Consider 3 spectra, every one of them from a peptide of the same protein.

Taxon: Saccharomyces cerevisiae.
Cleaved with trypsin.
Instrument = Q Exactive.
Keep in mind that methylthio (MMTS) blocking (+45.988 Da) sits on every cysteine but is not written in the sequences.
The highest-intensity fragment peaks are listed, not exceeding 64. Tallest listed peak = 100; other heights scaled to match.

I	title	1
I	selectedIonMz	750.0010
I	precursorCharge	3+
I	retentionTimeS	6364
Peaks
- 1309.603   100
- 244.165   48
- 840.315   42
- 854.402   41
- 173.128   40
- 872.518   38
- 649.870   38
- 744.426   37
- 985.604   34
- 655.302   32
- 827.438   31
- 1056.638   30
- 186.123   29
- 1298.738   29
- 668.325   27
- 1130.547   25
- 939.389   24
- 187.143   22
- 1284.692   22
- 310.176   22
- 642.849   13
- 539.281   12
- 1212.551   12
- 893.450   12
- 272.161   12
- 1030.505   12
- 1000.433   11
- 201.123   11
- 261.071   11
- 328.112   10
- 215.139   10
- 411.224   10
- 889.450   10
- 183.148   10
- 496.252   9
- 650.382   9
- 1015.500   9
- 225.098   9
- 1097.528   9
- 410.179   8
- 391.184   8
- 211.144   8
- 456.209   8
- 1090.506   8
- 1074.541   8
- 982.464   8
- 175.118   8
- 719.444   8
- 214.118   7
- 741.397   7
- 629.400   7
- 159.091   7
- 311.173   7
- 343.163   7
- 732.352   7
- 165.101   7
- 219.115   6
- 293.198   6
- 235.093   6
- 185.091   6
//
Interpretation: KCIAACTGVPDDKWEQTYK (confidence 0.99)
Annotated peaks: 310.176 y2; 411.224 y3; 539.281 y4; 668.325 y5; 854.402 y6; 1097.528 y8; 1212.551 y9; 1309.603 y10; 655.302 y10 2+; 391.184 b3; 840.315 b8; 939.389 b9; 261.071 b2-NH3; 328.112 int. PDD; 456.209 int. PDDK; 159.091 immonium W
Further peaks fit a co-eluting peptide: SLGGGAALKDIEIVR/2 at m/z 749.93, with 175.118 y1; 201.123 b2; 629.400 y5; 744.426 y6; 872.518 y7; 985.604 y8; 1056.638 y9; 1298.738 y13

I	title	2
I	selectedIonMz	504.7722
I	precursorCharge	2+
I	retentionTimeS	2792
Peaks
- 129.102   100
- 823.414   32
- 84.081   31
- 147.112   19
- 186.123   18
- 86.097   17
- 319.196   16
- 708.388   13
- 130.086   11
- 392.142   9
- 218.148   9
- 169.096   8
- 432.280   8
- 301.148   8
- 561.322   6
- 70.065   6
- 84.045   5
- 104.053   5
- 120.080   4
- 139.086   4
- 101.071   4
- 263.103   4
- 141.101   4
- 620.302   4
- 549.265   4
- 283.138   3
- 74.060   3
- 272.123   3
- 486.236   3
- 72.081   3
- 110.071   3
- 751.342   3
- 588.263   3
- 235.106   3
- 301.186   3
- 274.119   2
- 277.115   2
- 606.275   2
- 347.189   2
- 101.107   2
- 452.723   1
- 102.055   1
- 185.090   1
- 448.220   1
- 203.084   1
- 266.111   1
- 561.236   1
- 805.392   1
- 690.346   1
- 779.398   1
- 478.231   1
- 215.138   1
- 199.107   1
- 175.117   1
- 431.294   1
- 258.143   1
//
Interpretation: GKDFEITAK (confidence 0.99)
Annotated peaks: 147.112 y1; 218.148 y2; 319.196 y3; 432.280 y4; 561.322 y5; 708.388 y6; 823.414 y7; 186.123 b2; 301.148 b3; 448.220 b4; 690.346 b6; 129.102 y1-H2O; 130.086 y1-NH3; 301.186 y3-H2O; 169.096 b2-NH3; 283.138 b3-H2O; 215.138 int. IT; 235.106 int. DF-CO; 263.103 int. DF; 277.115 int. FE; 392.142 int. DFE; 74.060 immonium T; 84.045 immonium E-H2O; 84.081 immonium K-NH3; 86.097 immonium L/I; 101.107 immonium K; 102.055 immonium E; 120.080 immonium F

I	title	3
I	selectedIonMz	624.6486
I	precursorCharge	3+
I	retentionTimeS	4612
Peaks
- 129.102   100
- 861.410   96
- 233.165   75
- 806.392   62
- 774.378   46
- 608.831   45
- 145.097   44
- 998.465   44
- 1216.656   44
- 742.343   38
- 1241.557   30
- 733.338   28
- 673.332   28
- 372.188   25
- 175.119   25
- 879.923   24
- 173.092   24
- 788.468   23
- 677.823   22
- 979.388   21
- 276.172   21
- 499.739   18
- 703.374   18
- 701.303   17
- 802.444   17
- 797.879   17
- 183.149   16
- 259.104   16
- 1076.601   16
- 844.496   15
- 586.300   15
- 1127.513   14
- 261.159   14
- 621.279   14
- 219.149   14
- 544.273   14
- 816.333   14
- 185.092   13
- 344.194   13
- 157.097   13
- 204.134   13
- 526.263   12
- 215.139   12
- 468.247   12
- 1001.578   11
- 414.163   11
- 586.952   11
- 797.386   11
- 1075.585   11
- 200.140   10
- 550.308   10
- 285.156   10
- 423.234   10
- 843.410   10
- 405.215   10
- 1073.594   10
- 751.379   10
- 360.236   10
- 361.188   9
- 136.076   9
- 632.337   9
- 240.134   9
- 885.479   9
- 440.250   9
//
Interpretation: IFKEINEHSTSYTFR (confidence 0.99)
Annotated peaks: 175.119 y1; 423.234 y3; 586.300 y4; 673.332 y5; 774.378 y6; 861.410 y7; 998.465 y8; 499.739 y8 2+; 1127.513 y9; 1241.557 y10; 621.279 y10 2+; 677.823 y11 2+; 742.343 y12 2+; 806.392 y13 2+; 879.923 y14 2+; 586.952 y14 3+; 261.159 b2; 733.338 y12-H2O 2+; 797.386 y13-H2O 2+; 797.879 y13-NH3 2+; 233.165 a2; 276.172 int. FK; 405.215 int. FKE; 136.076 immonium Y

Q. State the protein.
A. Fatty acid synthase subunit beta (FAS1, P07149).